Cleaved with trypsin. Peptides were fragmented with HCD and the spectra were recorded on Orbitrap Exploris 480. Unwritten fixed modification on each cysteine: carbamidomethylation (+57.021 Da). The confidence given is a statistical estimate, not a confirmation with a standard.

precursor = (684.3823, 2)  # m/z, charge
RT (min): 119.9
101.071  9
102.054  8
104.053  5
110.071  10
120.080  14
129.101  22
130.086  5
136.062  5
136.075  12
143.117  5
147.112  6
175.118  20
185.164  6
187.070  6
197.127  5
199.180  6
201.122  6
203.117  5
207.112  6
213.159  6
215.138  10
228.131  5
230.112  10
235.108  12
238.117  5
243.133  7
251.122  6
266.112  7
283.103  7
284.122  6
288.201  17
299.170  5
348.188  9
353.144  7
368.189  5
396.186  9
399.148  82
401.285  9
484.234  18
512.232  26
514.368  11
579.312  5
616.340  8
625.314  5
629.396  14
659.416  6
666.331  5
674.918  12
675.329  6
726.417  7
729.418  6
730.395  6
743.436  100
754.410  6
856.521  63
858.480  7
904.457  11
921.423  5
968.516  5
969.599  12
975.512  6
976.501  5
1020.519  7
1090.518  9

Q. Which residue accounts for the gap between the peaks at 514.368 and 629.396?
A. Taking the difference yields 115.028, in agreement with aspartate (D), residue mass 115.027.

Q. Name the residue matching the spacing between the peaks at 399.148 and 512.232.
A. Gap 113.084: leucine or isoleucine (L/I), residue mass 113.084.

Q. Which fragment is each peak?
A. 175.12 (y1); 288.20 (y2); 401.29 (y3); 514.37 (y4); 629.40 (y5); 743.44 (y6); 856.52 (y7); 969.60 (y8); 284.12 (b3); 399.15 (b4); 512.23 (b5); 625.31 (b6); 266.11 (b3-18); 484.23 (a5); 187.07 (int. AD); 228.13 (int. IN); 101.07 (Imm-Q)

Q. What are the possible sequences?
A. (pyro)-QTADLINDLILR
Estimated confidence: confident, 99%

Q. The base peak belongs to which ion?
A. The annotation at m/z 743.436 is y6, which stands for the last 6 residues (NDLILR), charge 1+.

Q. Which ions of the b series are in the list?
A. b3, b4, b5 and b6.